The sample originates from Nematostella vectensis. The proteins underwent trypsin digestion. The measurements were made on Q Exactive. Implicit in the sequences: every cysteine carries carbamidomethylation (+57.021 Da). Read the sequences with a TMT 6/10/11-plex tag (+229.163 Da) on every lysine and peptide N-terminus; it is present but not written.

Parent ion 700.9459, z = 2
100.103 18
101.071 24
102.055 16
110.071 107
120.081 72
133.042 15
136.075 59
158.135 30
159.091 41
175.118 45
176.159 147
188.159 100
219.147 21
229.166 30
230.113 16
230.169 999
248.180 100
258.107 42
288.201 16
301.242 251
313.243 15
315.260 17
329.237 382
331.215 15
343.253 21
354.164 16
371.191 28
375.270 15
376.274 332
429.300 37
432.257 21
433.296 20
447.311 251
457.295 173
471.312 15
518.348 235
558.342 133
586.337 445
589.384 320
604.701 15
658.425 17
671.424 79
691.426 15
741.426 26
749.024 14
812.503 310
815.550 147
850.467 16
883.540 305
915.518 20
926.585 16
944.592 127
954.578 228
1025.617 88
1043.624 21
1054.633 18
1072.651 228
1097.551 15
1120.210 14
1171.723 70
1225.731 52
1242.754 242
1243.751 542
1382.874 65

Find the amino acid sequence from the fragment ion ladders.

With a charge of 2+, the precursor at m/z 700.9459 amounts to 1399.877 Da as a neutral molecule.

y series read C-terminus first; origin at water plus a proton (19.018):
y1 376.274: +357.256 = K(+229.16)
y2 447.311: +71.037 = A
y3 518.348: +71.037 = A
y4 589.384: +71.036 = A
y6 815.550: +226.166 = a gap consistent with L/I + L/I
y7 944.592: +129.042 = E
y8 1072.651: +128.059 = Q
Spacing between the final y ion and MH+: 328.23 = V with the terminal +229.16

b fragments, read from the N-terminus, starting with one proton (1.007):
b1 329.237: +328.230 = V with the terminal +229.16
b2 457.295: +128.058 = Q
b3 586.337: +129.042 = E
b5 812.503: +226.166 = a gap consistent with L/I + L/I
b6 883.540: +71.037 = A
b7 954.578: +71.038 = A
b8 1025.617: +71.039 = A
Difference between MH+ less water and the last b ion: 357.26 = K(+229.16)

Reading, N- to C-terminus: VQE[gap 226.166]AAAK (unresolved stretches are given as masses).

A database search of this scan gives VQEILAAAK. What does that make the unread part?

- IL: calculated 226.168, observed 226.166
The whole peptide comes to 1399.880 Da, against 1399.877 measured.

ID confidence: 99%
Peak identities: 101.07 is Imm-Q; 102.06 is Imm-E; 230.11 is int. QE-CO; 230.17 is whole tag; 258.11 is int. QE; 301.24 is a1; 329.24 is b1; 371.19 is int. QEI; 376.27 is y1; 429.30 is a2; 447.31 is y2; 457.30 is b2; 518.35 is y3; 558.34 is a3; 586.34 is b3; 589.38 is y4; 812.50 is b5; 815.55 is y6; 883.54 is b6; 926.59 is y7-H2O; 944.59 is y7; 954.58 is b7; 1025.62 is b8; 1054.63 is y8-H2O; 1072.65 is y8